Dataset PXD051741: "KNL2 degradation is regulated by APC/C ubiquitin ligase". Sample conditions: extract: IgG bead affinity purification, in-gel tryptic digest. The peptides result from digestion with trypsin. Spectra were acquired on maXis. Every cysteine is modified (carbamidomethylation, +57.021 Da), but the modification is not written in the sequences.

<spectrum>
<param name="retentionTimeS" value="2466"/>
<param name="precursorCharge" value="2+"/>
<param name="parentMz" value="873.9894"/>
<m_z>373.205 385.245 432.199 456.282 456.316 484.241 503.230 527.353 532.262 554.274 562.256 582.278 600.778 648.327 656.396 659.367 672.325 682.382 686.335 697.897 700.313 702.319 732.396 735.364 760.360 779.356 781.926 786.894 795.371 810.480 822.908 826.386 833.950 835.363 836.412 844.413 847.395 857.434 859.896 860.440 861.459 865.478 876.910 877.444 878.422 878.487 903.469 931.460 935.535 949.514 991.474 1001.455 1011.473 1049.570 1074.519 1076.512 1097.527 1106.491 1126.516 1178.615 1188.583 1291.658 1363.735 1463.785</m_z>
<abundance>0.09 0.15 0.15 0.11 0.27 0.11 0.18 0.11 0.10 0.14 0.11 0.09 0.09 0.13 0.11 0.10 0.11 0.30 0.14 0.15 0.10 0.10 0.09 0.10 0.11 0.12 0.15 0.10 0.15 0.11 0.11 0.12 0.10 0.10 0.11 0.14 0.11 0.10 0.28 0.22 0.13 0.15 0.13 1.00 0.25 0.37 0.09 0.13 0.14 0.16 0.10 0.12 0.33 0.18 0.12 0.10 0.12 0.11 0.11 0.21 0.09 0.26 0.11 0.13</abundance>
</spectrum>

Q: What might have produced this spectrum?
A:
  ALVTALENHAAEAPVLK (0.99)

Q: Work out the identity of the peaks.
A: 385.245 (b4), 456.282 (b5), 456.316 (y4), 527.353 (y5), 656.396 (y6), 732.396 (y14 2+), 781.926 (y15 2+), 865.478 (precursor-NH3 2+), 935.535 (y9), 949.514 (b9), 1049.570 (y10), 1178.615 (y11), 1291.658 (b13), 1463.785 (y14)

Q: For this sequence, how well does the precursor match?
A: The computed m/z is 873.9911; the error is therefore -1.9 ppm.